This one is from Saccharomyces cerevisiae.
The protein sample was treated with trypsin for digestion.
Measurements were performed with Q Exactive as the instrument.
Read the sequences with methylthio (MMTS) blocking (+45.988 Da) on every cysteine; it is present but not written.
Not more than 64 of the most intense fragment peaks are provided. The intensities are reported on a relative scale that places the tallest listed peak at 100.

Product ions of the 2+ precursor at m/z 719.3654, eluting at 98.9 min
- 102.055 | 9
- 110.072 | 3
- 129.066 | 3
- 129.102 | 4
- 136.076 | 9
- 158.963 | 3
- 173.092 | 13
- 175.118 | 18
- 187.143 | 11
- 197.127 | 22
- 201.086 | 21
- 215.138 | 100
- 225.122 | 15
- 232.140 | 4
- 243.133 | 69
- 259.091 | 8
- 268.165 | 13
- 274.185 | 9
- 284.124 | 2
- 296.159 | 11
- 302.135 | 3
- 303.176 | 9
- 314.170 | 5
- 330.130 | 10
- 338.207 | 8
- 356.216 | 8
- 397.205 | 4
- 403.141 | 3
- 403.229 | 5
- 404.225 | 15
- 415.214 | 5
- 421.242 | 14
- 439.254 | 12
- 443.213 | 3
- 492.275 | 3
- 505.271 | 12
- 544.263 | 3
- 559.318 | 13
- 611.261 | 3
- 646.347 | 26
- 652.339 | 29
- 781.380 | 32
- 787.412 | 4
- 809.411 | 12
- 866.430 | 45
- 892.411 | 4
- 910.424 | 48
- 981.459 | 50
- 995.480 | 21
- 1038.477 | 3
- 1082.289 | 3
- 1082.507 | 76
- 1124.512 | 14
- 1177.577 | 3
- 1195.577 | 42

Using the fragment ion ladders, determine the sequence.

The neutral mass calculated from the precursor m/z 719.3654 and charge 2+ is 1436.716 Da.

y series read C-terminus first; origin at water plus a proton (19.018):
y1 175.118: +156.100 = R
y2 232.140: +57.022 = G
y3 303.176: +71.036 = A
y4 404.225: +101.049 = T
y5 505.271: +101.046 = T
y6 652.339: +147.068 = F
y7 781.380: +129.041 = E
y8 910.424: +129.044 = E
y9 981.459: +71.035 = A
y10 1082.507: +101.048 = T
MH+ exceeds the last y ion by 355.22, corresponding to an unassigned stretch

Reading the b ions from the N-terminus, with a proton (1.007) as the start:
b2 243.133: +242.126 = tentatively E + L/I, or K + N, order unknown
b3 356.216: +113.083 = L/I

Reading, N- to C-terminus: [242.126 Da]LTAEEFTTAGR (unresolved stretches are given as masses). L is written for L/I.

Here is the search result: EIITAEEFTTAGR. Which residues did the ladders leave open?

242.126 Da is EI, whose residues add up to 242.127.
Calculated mass 1436.715 Da; observed 1436.716 Da.

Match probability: 0.99
Peak identities:
- 102.055: a(1)
- 129.066: int(AG)
- 173.092: int(TA)
- 175.118: y(1)
- 201.086: int(AE)
- 215.138: a(2)
- 225.122: b(2)-18
- 232.140: y(2)
- 243.133: b(2)
- 259.091: int(EE)
- 284.124: int(TAE-18)
- 302.135: int(TAE)
- 303.176: y(3)
- 330.130: int(AEE)
- 338.207: b(3)-18
- 356.216: b(3)
- 404.225: y(4)
- 415.214: int(ITAE)
- 439.254: b(4)-18
- 505.271: y(5)
- 652.339: y(6)
- 781.380: y(7)
- 892.411: y(8)-18
- 910.424: y(8)
- 981.459: y(9)
- 1082.507: y(10)
- 1177.577: y(11)-18